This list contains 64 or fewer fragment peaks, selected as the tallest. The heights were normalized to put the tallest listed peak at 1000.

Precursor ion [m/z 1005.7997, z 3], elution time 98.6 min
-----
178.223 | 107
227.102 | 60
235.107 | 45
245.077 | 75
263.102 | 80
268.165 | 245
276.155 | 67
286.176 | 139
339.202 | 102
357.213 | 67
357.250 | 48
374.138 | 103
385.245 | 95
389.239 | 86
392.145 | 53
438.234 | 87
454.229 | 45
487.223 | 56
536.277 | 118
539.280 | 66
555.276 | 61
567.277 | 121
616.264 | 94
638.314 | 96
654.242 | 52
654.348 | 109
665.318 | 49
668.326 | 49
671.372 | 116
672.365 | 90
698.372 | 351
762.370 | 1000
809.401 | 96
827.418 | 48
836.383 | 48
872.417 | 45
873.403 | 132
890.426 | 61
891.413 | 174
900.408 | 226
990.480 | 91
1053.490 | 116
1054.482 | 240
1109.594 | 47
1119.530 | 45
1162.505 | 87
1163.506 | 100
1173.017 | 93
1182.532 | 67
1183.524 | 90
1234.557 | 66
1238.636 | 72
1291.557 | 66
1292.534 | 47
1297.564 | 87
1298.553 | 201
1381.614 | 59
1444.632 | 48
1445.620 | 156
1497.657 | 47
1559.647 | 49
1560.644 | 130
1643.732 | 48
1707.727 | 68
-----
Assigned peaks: 276.155 [y2 +EK]; 389.239 [y3 +L]; 536.277 [y4 +M[Oxidation]]; 665.318 [y5 +E]; 762.370 [y6 +P]; 891.413 [y7 +Q[Deamidated]]; 1054.482 [y8 +Y]; 1183.524 [y9 +E]; 1298.553 [y10 +D]; 1445.620 [y11 +F]; 1560.644 [y12 +D]; 1707.727 [y13 +F]; 1173.017 [y20(2+)]; 286.176 [b3 +VSV]; 385.245 [b4 +V]; 671.372 [b7 +ANT]; 698.372 [y6-64]; 827.418 [y7-64]; 873.403 [y7-18]; 990.480 [y8-64]; 1381.614 [y11-64]; 268.165 [b3-18]; 654.348 [b7-17]; 357.250 [a4]; 227.102 [Q[Deamidated]P internal]; 235.107 [FD-28 internal]; 245.077 [DE internal]; 263.102 [FD internal]; 357.213 [SVVA internal]; 374.138 [PEM[Oxidation] internal]; 392.145 [FDE internal]; 438.234 [PSGPV internal]; 487.223 [PEM[Oxidation]L internal]; 567.277 [PSGPVE internal]; 616.264 [PEM[Oxidation]LE internal]
Peptide call: VSVVANTPSGPVEAFDFDEYQ[Deamidated]PEM[Oxidation]LEK (0.55); or VSVVAN[Deamidated]TPSGPVEAFDFDEYQPEM[Oxidation]LEK (0.10)
Measured neutral mass: 3014.377 Da

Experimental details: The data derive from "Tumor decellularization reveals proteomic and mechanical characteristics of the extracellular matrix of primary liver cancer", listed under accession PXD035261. Species of origin: Homo sapiens. Peptides were generated by digestion with trypsin. MS instrument: Orbitrap Fusion Lumos | fragmentation: HCD.